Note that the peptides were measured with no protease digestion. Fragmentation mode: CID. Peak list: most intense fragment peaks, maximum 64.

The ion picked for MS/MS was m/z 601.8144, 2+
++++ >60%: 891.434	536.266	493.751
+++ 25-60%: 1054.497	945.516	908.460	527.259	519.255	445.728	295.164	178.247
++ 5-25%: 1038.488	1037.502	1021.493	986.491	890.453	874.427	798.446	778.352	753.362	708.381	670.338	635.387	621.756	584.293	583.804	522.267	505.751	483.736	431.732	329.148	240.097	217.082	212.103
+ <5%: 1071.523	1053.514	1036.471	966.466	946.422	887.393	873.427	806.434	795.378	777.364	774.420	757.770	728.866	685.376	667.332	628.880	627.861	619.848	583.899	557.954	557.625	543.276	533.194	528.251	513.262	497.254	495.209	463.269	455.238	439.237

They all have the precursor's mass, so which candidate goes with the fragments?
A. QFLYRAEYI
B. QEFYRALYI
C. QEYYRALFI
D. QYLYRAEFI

B = QEFYRALYI.

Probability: 0.99
Explained peaks:
  295.164 y2
  635.387 y5
  798.446 y6
  945.516 y7
  795.378 b6
  908.460 b7
  1071.523 b8
  536.266 b8++
  240.097 b2-H2O
  777.364 b6-H2O
  778.352 b6-NH3
  890.453 b7-H2O
  891.434 b7-NH3
  445.728 b7-H2O++
  1053.514 b8-H2O
  1054.497 b8-NH3
  527.259 b8-H2O++
Probably co-isolated: SEPDFVAKFY, charge 2, m/z 601.79; its peaks: b2 217.082, y2 329.148, y6 774.420, b8 874.427, y8 986.491, b9 1021.493